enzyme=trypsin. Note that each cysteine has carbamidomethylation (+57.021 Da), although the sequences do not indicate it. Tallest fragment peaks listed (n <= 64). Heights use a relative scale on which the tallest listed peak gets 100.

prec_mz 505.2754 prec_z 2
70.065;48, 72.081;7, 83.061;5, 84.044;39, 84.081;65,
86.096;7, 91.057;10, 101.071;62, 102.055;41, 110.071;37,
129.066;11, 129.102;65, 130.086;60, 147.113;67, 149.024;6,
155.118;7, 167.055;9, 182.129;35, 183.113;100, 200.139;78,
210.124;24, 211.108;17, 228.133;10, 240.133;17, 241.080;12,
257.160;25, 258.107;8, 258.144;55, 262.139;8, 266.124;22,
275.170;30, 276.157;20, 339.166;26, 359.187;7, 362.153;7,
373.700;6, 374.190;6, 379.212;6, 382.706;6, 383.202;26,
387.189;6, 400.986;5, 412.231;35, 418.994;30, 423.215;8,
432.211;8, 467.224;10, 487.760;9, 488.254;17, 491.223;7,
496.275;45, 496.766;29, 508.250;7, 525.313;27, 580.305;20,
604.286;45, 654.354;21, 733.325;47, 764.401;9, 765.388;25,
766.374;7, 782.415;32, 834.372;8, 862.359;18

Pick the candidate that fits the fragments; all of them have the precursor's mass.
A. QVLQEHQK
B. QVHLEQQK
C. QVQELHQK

Option C, QVQELHQK. Matching the b and y ions to the spectrum gives 5 for A, 4 for B and 7 for C.

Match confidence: very strong
Assignments: [(200.139, "a2"), (147.113, "y1"), (84.081, "Imm-K-NH3"), (129.102, "y1-H2O"), (101.071, "a1"), (130.086, "y1-NH3"), (258.144, "y2-NH3"), (102.055, "Imm-E"), (84.044, "Imm-E-H2O"), (110.071, "Imm-H"), (412.231, "y3"), (782.415, "y6"), (275.170, "y2"), (496.766, "precursor-NH3^2"), (525.313, "y4"), (339.166, "b3-NH3"), (383.202, "y6-NH3^2"), (257.160, "y2-H2O"), (765.388, "y6-NH3"), (210.124, "b2-H2O"), (266.124, "internal HQ"), (654.354, "y5"), (580.305, "b5-H2O"), (211.108, "b2-NH3"), (467.224, "b4-H2O"), (228.133, "b2"), (764.401, "y6-H2O"), (423.215, "b7-H2O^2"), (258.107, "internal QE"), (359.187, "b6-H2O^2"), (86.096, "Imm-L/I"), (72.081, "Imm-V"), (508.250, "internal QELH"), (382.706, "y6-H2O^2")]